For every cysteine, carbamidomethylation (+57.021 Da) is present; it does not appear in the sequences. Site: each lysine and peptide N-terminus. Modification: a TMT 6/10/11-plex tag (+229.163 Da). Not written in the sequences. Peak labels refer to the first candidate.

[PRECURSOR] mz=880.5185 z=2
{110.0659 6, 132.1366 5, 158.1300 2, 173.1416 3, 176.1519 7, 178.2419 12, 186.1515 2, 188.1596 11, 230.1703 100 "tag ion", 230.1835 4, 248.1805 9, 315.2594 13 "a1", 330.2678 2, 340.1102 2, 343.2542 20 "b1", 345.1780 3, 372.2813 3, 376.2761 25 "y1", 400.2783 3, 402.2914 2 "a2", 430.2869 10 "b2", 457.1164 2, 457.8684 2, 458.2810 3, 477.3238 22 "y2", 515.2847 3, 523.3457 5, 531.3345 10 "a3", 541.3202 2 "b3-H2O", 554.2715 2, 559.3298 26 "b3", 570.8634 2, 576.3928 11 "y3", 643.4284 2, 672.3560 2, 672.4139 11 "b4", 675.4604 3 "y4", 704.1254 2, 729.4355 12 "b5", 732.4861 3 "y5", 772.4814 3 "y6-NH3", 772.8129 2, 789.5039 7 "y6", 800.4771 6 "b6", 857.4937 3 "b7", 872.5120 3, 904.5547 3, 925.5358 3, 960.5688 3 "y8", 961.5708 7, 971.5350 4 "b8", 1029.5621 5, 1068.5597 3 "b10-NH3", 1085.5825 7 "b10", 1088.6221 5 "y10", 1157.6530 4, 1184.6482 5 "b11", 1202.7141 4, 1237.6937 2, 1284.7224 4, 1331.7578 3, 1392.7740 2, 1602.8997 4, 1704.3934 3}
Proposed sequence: ISELGAGNGGVVTK
Estimated probability: 99%
Calculated mass: 1759.0245 Da
Precursor error: -1.2 ppm
Share of listed intensity explained: 68%
Cleavages seen: 13 of 13
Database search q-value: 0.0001
Protein match: Dual specificity mitogen-activated protein kinase kinase 2 (MAP2K2, P36507)
Organism: Homo sapiens

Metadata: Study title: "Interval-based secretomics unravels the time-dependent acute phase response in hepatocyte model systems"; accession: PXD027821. This one is from Homo sapiens. Enzyme used for proteolysis: trypsin. MS used: Q Exactive.